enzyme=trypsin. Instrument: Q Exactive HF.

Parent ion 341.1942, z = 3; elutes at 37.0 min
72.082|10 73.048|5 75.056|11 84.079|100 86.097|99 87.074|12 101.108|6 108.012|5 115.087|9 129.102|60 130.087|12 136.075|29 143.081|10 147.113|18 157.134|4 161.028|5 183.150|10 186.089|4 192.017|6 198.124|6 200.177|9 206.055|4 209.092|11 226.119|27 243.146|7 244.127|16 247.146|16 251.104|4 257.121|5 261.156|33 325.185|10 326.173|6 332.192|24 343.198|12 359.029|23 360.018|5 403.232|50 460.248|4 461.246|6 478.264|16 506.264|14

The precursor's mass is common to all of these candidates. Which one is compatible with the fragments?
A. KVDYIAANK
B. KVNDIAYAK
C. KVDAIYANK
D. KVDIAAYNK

Choose A, KVDYIAANK. Series b and y, matched ions: 6 for A, 1 for B, 4 for C and 3 for D.

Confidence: 0.99
Labelled peaks: 84.079 -> Imm-K-NH3 | 86.097 -> Imm-L/I | 129.102 -> y_1-H2O | 403.232 -> y_4 | 261.156 -> y_2 | 136.075 -> Imm-Y | 332.192 -> y_3 | 147.113 -> y_1 | 244.127 -> y_2-NH3 | 478.264 -> a_4 | 506.264 -> b_4 | 130.087 -> y_1-NH3 | 343.198 -> b_3 | 325.185 -> b_3-H2O | 72.082 -> Imm-V | 143.081 -> internal AA | 200.177 -> a_2 | 115.087 -> internal AA-CO | 243.146 -> y_2-H2O | 326.173 -> b_3-NH3 | 101.108 -> a_1 | 186.089 -> internal AN